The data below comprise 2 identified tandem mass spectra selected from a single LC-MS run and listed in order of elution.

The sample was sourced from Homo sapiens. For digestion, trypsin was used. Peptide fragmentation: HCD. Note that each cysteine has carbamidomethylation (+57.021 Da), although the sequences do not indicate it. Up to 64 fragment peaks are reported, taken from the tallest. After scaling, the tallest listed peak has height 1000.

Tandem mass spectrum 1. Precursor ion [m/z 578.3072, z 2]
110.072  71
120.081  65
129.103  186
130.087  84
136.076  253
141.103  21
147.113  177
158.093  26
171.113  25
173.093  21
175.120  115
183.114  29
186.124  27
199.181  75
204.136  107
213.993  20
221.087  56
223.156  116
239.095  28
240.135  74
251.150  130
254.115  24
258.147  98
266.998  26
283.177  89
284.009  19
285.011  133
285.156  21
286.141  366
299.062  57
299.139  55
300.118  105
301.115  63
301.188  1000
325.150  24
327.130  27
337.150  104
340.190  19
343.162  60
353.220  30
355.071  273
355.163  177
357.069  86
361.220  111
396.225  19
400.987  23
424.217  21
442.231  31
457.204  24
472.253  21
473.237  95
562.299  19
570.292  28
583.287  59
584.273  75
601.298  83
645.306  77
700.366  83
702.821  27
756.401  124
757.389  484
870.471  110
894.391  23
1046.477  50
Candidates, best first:
1. GDIIGVQGN[Deamidated]PGK | 0.95
Modified residues: deamidation on N9
Precursor mass error: +5.8 ppm
Bond coverage: 8 of 11
Neutral mass: 1154.600 Da
Peak annotations: 129.103: y1-H2O, 130.087: y1-NH3, 147.113: y1, 171.113: int. IG, 186.124: y2-H2O, 204.136: y2, 258.147: a3, 283.177: y3-H2O, 285.156: int. GVQ, 286.141: b3, 301.115: int. QGN[Deamidated], 301.188: y3, 327.130: int. GN[Deamidated]PG, 473.237: y5, 584.273: y6-NH3, 601.298: y6, 700.366: y7, 757.389: y8, 870.471: y9

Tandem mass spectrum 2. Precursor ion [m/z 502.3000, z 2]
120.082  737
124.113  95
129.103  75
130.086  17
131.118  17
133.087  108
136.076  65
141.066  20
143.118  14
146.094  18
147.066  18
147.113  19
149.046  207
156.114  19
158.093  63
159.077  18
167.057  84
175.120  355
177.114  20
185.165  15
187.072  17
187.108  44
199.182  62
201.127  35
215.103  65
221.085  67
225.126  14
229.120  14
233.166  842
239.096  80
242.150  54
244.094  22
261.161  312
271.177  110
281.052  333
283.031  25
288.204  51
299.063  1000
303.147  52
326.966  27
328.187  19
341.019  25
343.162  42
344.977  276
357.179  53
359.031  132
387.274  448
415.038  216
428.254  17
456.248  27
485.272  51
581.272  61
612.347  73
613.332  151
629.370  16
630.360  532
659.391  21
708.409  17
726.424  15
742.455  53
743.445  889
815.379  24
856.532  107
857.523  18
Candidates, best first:
1. FLIQN[Deamidated]VLR | 0.95
Modified residues: deamidation on N5
Precursor mass error: -0.8 ppm
Bond coverage: 6 of 7
Neutral mass: 1002.585 Da
Peak annotations: 120.082: imm. F, 158.093: y1-NH3, 175.120: y1, 187.108: int. N[Deamidated]V-CO, 215.103: int. N[Deamidated]V, 233.166: a2, 242.150: int. IQ, 244.094: int. QN[Deamidated], 261.161: b2, 271.177: y2-NH3, 288.204: y2, 328.187: int. N[Deamidated]VL, 343.162: int. QN[Deamidated]V, 357.179: int. IQN[Deamidated], 387.274: y3, 456.248: int. IQN[Deamidated]V, 613.332: y5-NH3, 630.360: y5, 726.424: y6-NH3, 743.445: y6, 856.532: y7